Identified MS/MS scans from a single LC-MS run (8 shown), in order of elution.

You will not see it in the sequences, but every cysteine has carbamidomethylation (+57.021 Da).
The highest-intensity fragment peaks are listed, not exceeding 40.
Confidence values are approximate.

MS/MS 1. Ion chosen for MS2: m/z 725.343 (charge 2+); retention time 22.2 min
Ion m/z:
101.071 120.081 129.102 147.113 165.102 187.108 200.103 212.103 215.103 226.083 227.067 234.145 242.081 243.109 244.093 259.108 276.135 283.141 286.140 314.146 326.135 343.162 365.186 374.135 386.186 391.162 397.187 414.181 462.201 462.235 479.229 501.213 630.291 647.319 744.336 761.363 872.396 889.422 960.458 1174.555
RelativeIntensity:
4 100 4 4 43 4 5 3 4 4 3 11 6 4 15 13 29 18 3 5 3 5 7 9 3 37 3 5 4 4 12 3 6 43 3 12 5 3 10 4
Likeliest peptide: FQDVAQNPANMSK
Confidence: 99%
Competing matches: none close
Modifications: none
Annotated peaks: 147.113 (y1), 234.145 (y2), 365.186 (y3), 479.229 (y4), 647.319 (y6), 761.363 (y7), 889.422 (y8), 960.458 (y9), 1174.555 (y11), 276.135 (b2), 391.162 (b3), 129.102 (y1-H2O), 462.201 (y4-NH3), 630.291 (y6-NH3), 744.336 (y7-NH3), 872.396 (y8-NH3), 259.108 (b2-NH3), 374.135 (b3-NH3), 187.108 (int DV-CO), 200.103 (int AQ), 212.103 (int NP), 215.103 (int DV), 243.109 (int QN), 244.093 (int QD), 283.141 (int NPA), 286.140 (int DVA), 314.146 (int AQN), 343.162 (int QDV), 397.187 (int NPAN), 414.181 (int PANM), 501.213 (int PANMS), 101.071 (immonium Q), 120.081 (immonium F)

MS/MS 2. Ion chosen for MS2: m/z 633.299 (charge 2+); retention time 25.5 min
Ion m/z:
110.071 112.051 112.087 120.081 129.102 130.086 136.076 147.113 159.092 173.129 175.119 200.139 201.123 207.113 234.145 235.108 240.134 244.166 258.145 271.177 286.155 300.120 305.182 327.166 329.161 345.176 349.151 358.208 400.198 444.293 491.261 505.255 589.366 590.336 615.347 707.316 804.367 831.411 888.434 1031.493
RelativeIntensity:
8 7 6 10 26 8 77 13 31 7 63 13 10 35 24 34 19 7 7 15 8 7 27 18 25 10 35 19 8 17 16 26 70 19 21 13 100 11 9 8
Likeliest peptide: YANLPSDMQAR
Confidence: 99%
Competing matches: none close
Modifications: none
Protein's organism: Homo sapiens
Annotated peaks: 175.119 (y1), 505.255 (y4), 707.316 (y6), 804.367 (y7), 1031.493 (y9), 235.108 (b2), 349.151 (b3), 207.113 (a2), 300.120 (int PSD), 112.087 (immonium R-NH3), 136.076 (immonium Y)

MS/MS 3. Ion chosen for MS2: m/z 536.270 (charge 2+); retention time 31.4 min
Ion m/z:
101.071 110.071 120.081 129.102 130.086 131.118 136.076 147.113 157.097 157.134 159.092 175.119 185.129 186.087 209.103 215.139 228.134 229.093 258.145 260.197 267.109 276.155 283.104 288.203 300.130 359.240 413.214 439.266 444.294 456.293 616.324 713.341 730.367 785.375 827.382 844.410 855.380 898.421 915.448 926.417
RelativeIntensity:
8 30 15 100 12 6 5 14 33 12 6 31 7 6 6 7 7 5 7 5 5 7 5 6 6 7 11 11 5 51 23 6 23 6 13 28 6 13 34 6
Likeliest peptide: (+43.01)-LANNCPALR
Confidence: 99%
Competing matches: none close
Modifications: carbamylation on the N-terminus
Protein's organism: Homo sapiens
Annotated peaks: 175.119 (y1), 288.203 (y2), 359.240 (y3), 456.293 (y4), 616.324 (y5), 730.367 (y6), 844.410 (y7), 915.448 (y8), 157.097 (b1), 228.134 (b2), 439.266 (y4-NH3), 713.341 (y6-NH3), 827.382 (y7-NH3), 898.421 (y8-NH3), 129.102 (a1), 157.134 (int AL-CO), 185.129 (int AL), 186.087 (int AN), 229.093 (int NN), 300.130 (int ANN)

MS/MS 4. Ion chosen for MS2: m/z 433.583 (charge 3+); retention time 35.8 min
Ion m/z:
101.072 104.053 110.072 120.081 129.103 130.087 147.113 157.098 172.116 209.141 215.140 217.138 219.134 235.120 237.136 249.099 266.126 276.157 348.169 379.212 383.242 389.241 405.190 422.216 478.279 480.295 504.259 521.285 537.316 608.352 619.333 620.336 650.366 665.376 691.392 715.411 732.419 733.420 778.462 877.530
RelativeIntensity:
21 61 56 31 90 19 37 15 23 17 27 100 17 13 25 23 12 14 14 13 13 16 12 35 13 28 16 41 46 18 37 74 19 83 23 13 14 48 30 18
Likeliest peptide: (+43.01)-LQHVLGAGPHVK
Confidence: 99%
Competing matches: none close
Modifications: carbamylation on the N-terminus
Protein's organism: Homo sapiens
Annotated peaks: 147.113 (y1), 383.242 (y3), 480.295 (y4), 537.316 (y5), 608.352 (y6), 665.376 (y7), 778.462 (y8), 877.530 (y9), 157.098 (b1), 422.216 (b3), 521.285 (b4), 691.392 (b6), 130.087 (y1-NH3), 405.190 (b3-NH3), 504.259 (b4-NH3), 129.103 (a1), 209.141 (int HV-CO), 235.120 (int PH), 237.136 (int HV), 266.126 (int QH), 478.279 (int QHVL), 101.072 (immonium Q), 110.072 (immonium H)

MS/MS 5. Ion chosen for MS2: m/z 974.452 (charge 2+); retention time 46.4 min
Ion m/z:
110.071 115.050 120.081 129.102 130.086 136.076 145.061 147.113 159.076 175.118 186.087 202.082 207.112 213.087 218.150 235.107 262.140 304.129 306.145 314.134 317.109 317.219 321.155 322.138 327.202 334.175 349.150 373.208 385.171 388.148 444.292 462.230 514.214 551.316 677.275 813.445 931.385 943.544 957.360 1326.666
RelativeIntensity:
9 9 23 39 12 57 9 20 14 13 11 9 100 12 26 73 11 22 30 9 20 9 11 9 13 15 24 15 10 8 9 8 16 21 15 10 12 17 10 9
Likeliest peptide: SFASGGDPDTAEYVAYVAK
Confidence: 90%
Competing matches: none close
Modifications: none
Protein's organism: Homo sapiens
Annotated peaks: 147.113 (y1), 218.150 (y2), 317.219 (y3), 551.316 (y5), 813.445 (y7), 1326.666 (y12), 235.107 (b2), 306.145 (b3), 129.102 (y1-H2O), 130.086 (y1-NH3), 207.112 (a2), 115.050 (int GG), 145.061 (int SG), 159.076 (int AS), 202.082 (int SGG), 213.087 (int DP), 314.134 (int PDT), 317.109 (int SGGD), 334.175 (int YVA), 385.171 (int PDTA), 514.214 (int PDTAE), 677.275 (int PDTAEY), 120.081 (immonium F), 136.076 (immonium Y)

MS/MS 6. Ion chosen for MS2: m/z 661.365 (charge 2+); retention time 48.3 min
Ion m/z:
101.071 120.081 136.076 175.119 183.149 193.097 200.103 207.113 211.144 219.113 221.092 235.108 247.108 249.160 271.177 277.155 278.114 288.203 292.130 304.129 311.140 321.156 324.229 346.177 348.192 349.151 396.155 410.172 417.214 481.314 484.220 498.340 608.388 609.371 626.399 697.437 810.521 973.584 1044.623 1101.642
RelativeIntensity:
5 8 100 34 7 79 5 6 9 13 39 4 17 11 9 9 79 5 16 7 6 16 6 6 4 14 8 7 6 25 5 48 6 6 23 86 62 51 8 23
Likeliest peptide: GYGAYLAQPLLR
Confidence: 99%
Competing matches: none close
Modifications: none
Protein's organism: Homo sapiens
Annotated peaks: 175.119 (y1), 288.203 (y2), 498.340 (y4), 626.399 (y5), 697.437 (y6), 810.521 (y7), 973.584 (y8), 1044.623 (y9), 1101.642 (y10), 221.092 (b2), 278.114 (b3), 349.151 (b4), 271.177 (y2-NH3), 481.314 (y4-NH3), 609.371 (y5-NH3), 193.097 (a2), 321.156 (a4), 183.149 (int PL-CO), 200.103 (int AQ), 207.113 (int AY-CO), 211.144 (int PL), 235.108 (int AY), 249.160 (int YL-CO), 277.155 (int YL), 292.130 (int YGA), 324.229 (int PLL), 348.192 (int AYL), 101.071 (immonium Q), 136.076 (immonium Y)

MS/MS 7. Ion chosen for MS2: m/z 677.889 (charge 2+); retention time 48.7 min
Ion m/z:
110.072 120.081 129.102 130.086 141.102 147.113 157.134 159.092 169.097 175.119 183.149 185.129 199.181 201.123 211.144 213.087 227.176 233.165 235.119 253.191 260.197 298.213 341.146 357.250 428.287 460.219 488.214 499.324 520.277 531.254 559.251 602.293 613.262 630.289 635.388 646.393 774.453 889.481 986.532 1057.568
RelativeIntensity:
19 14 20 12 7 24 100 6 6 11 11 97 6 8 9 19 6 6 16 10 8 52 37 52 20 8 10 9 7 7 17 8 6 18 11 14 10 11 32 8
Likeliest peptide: ALLAPDQFAAPLK
Confidence: 99%
Competing matches: none close
Modifications: none
Protein's organism: Homo sapiens
Annotated peaks: 147.113 (y1), 260.197 (y2), 357.250 (y3), 428.287 (y4), 499.324 (y5), 646.393 (y6), 774.453 (y7), 889.481 (y8), 986.532 (y9), 1057.568 (y10), 185.129 (b2), 298.213 (b3), 129.102 (y1-H2O), 130.086 (y1-NH3), 520.277 (y10-H2O++), 157.134 (a2), 141.102 (int AP-CO), 169.097 (int AP), 183.149 (int PL-CO), 199.181 (int LL-CO), 211.144 (int PL), 213.087 (int PD), 227.176 (int LL), 341.146 (int PDQ), 488.214 (int PDQF), 559.251 (int PDQFA), 630.289 (int PDQFAA), 120.081 (immonium F)

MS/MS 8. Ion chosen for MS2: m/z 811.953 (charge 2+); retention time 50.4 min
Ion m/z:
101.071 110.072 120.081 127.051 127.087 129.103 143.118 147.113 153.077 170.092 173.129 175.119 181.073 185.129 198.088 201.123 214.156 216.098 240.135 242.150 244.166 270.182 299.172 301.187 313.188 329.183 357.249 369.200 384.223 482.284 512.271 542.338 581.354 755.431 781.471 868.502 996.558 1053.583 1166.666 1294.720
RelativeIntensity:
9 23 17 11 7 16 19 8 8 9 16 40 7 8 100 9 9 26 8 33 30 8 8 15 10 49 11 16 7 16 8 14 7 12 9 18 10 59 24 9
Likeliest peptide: (+43.01)-TALQLGQSSLVLGHR
Confidence: 99%
Competing matches: none close
Modifications: carbamylation on the N-terminus
Protein's organism: Homo sapiens
Annotated peaks: 175.119 (y1), 369.200 (y3), 482.284 (y4), 581.354 (y5), 781.471 (y7), 868.502 (y8), 996.558 (y9), 1053.583 (y10), 1166.666 (y11), 1294.720 (y12), 216.098 (b2), 329.183 (b3), 198.088 (b2-H2O), 301.187 (a3), 173.129 (int SL-CO), 185.129 (int AL), 201.123 (int SL), 214.156 (int LQ-CO), 242.150 (int LQ), 270.182 (int VLG), 299.172 (int QLG), 313.188 (int ALQ), 101.071 (immonium Q), 110.072 (immonium H)

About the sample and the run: Taxonomy: Homo sapiens. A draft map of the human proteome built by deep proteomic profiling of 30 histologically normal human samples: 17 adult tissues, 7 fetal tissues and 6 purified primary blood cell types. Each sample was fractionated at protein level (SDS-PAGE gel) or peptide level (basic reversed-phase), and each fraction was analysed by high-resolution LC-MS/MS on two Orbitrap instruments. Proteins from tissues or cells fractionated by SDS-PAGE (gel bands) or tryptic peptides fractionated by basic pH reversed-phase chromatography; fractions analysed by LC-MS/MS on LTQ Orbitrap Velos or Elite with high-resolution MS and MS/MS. Sample details: clinical group: histologically normal; time: adult; material: monocytes; extract: basic reversed-phase peptide fractionation; method: basic reversed-phase fractionation, LTQ Orbitrap Velos; fraction: 15. The fragments were produced by HCD.